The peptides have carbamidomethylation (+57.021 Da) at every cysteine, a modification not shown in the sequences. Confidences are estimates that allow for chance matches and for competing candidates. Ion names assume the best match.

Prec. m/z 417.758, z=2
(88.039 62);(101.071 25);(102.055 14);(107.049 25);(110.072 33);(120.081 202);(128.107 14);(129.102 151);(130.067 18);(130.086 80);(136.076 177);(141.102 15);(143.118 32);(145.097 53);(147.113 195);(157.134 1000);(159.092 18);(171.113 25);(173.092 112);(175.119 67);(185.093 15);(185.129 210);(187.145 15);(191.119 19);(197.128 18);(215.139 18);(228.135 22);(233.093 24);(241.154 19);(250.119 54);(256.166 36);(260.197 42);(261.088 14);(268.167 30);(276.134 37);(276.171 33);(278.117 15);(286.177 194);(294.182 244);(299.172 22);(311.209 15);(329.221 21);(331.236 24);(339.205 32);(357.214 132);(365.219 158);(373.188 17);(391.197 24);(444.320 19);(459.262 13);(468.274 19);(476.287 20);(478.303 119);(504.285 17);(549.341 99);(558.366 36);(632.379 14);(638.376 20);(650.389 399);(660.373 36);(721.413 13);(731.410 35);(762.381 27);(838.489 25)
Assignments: {"y(1) +K": 147.113, "y(2) +F": 294.182, "y(3) +A": 365.219, "y(4) +L": 478.303, "y(5) +A": 549.341, "y(6) +T": 650.389, "b(2) +AI": 185.129, "b(3) +T": 286.177, "b(4) +A": 357.214, "y(1)-H2O": 129.102, "y(1)-NH3": 130.086, "y(2)-H2O": 276.171, "y(6)-H2O": 632.379, "b(3)-H2O": 268.167, "b(4)-H2O": 339.205, "a(2)": 157.134, "a(4)": 329.221, "internal-TA-CO": 145.097, "internal-TA": 173.092, "internal-IT-CO": 187.145, "internal-IT-H2O": 197.128, "internal-IT": 215.139, "internal-ALA": 256.166, "immonium F": 120.081}
Proposed sequence: AITALAFK (prob. 99%)
Molecular formula: C40H67N9O10 | Theoretical neutral mass: 833.5011 Da | Matched intensity: 75% | Bonds covered: 6 of 7 | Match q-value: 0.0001 | Neutral mass: 833.501 Da | Order not shown by the fragments: A1-I2

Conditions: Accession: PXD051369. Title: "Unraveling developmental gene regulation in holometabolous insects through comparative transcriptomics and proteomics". Sample from Bombyx mori. Recorded for this sample: material: whole animal; time: egg, freshly laid (white); stage: egg. The digesting enzyme was trypsin. MS/MS on Orbitrap Exploris 480, fragmentation by HCD.